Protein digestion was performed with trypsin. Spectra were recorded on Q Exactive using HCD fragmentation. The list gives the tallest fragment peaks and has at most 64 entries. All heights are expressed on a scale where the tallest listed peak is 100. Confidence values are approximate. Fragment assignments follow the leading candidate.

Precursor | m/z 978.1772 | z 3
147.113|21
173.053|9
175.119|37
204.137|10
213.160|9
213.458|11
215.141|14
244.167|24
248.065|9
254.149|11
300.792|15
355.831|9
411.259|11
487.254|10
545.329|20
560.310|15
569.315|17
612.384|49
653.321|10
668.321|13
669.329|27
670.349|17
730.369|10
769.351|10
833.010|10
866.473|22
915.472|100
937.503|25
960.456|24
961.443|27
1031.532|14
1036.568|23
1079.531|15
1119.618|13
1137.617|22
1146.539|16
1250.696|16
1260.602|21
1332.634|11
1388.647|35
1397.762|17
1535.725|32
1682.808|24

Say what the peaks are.
y1	147.113
y2	244.167
y4	487.254
y6	730.369
y9	1031.532
y11	1260.602
y13	1388.647
y14	1535.725
y15	1682.808
b7	670.349
b9	866.473
b10	937.503
b11	1036.568
b12	1137.617
b12^2	569.315
b13	1250.696
b14	1397.762
b7-NH3	653.321
b12-H2O	1119.618
b12-H2O^2	560.310

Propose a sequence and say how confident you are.
KGAGLENPVAVTIFFGANDSTLKDENPK
Probability: 0.99

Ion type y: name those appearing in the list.
y1, y2, y4, y6, y9, y11, y13, y14 and y15.

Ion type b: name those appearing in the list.
b7, b9, b10, b11, b12, b13 and b14.